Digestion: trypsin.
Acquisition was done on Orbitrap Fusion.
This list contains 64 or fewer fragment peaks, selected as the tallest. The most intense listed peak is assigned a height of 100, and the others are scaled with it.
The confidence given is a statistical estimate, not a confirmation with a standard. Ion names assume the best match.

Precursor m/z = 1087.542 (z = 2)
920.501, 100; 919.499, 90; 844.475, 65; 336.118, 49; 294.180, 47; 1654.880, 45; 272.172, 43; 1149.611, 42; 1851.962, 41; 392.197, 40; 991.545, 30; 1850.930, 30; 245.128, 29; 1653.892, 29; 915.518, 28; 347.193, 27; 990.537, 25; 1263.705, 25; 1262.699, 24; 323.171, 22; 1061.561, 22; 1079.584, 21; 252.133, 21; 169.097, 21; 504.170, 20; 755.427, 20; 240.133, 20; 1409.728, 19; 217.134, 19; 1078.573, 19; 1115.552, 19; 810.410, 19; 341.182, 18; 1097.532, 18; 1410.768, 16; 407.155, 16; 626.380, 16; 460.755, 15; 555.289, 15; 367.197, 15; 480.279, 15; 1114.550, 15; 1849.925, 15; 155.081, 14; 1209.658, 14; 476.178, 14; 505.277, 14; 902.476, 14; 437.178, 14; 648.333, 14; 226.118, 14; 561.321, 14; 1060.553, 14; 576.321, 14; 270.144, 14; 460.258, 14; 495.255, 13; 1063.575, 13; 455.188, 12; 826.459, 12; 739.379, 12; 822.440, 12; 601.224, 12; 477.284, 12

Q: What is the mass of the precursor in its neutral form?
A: Take the m/z, subtract 1.00728, multiply what remains by 2, and you get 2173.069 Da.

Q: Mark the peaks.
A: y3 +KEA (347.193); y5 +TL (561.321); y8 +PSV (844.475); y9 +A (915.518); y10 +Y (1078.573); y11 +A (1149.611); y12 +I (1262.699); y15 +PFF (1653.892); b3 +DGY (336.118); b4 +A (407.155); y8-18 (826.459); y10-18 (1060.553); y10-17 (1061.561); b5-17 (504.170); b6-17 (601.224); PFF internal (392.197); FIAY internal (495.255); PFFI internal (505.277); PFFIA internal (576.321); PFFIAY internal (739.379); y10 13C (1079.584); y12 13C (1263.705)

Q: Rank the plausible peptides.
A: DGYANPFFIAYAPSVTLKEA [very strong, 99%]